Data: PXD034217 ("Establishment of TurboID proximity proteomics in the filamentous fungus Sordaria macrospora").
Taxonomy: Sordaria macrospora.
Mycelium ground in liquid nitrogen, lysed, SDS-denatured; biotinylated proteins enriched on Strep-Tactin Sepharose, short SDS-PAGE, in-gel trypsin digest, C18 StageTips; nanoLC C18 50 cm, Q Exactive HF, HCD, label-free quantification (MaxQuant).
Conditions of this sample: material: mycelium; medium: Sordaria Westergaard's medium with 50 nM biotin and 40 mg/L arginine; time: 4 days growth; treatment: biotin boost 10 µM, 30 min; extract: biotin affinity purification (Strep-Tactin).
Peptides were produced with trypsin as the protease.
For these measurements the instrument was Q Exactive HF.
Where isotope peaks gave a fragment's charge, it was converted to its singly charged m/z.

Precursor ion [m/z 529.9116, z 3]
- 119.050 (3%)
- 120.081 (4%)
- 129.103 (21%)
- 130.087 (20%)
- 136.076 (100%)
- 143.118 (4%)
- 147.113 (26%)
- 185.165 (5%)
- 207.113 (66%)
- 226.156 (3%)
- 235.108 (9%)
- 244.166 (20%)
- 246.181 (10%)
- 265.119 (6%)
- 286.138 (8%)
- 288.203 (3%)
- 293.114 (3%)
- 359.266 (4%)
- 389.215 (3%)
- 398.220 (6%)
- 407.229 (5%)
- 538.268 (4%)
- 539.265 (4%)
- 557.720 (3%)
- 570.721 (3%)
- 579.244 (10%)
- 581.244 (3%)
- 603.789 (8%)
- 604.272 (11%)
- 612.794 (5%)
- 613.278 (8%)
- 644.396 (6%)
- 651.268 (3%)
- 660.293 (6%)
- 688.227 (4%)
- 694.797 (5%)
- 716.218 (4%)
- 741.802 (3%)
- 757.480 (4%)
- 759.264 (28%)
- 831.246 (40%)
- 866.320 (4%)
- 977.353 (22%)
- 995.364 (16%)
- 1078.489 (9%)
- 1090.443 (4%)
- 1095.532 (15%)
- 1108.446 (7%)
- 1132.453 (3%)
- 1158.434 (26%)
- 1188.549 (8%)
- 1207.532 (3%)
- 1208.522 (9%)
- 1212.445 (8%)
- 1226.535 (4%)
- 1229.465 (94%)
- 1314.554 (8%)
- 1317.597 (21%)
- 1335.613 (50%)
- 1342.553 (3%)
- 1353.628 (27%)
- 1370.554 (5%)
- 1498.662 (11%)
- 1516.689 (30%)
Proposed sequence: AYEEANDLLGDIVK plus a calcium ion in place of two protons (+37.947 Da), site not determined - good, 90%
Protein match: Pyruvate carboxylase (SMACR_05967, A0A8S8ZUM7); Location: 863-876; Observed mass: 1586.713 Da
Peak identities: y1-H2O (129.103), y1-NH3 (130.087), Imm-Y (136.076), y1 (147.113), a2 (207.113), b2 (235.108), y2 (246.181), YE-CO internal (265.119), LGD internal (286.138), YE internal (293.114), y3 (359.266), y10-H2O 2+ (539.265), y11-H2O 2+ (603.789), y11 2+ (612.794), y6 (644.396), y7 (757.480), b7 (831.246), y10 (1095.532), b11-NH3 (1212.445), b11 (1229.465), a12 (1314.554), y12-H2O (1335.613), b12 (1342.553), y12 (1353.628), y13-H2O (1498.662), y13 (1516.689)